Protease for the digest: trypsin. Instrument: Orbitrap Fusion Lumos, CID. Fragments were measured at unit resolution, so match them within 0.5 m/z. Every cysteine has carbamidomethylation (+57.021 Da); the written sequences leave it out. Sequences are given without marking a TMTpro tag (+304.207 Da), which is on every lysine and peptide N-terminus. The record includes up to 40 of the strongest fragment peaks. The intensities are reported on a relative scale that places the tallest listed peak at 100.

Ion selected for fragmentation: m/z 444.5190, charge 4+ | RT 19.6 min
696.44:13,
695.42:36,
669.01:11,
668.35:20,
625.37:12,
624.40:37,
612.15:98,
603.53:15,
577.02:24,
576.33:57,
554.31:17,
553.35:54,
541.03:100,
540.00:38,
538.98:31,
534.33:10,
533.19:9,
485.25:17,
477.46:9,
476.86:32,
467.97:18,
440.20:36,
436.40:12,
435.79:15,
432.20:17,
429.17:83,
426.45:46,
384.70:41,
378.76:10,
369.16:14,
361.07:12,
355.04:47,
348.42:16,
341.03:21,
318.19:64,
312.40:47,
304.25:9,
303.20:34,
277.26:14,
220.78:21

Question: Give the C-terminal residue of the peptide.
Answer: That is arginine (R).

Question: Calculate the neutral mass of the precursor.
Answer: The expression (m/z − 1.00728) × 4 evaluates to 1774.047 Da.

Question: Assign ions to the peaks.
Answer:
303.20: y(2)
220.78: y(3)^2+
553.35: y(4)
277.26: y(4)^2+
624.40: y(5)
695.42: y(6)
348.42: y(6)^2+
426.45: b(2)^2+
476.86: b(3)^2+
541.03: b(4)^2+
576.33: b(5)^2+
612.15: b(6)^2+
668.35: b(7)^2+
554.31: y(4) 13C
625.37: y(5) 13C
696.44: y(6) 13C

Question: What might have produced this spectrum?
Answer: KNTQAALHQR [very strong, 99%]

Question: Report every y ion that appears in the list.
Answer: y2, y3, y4, y5 and y6.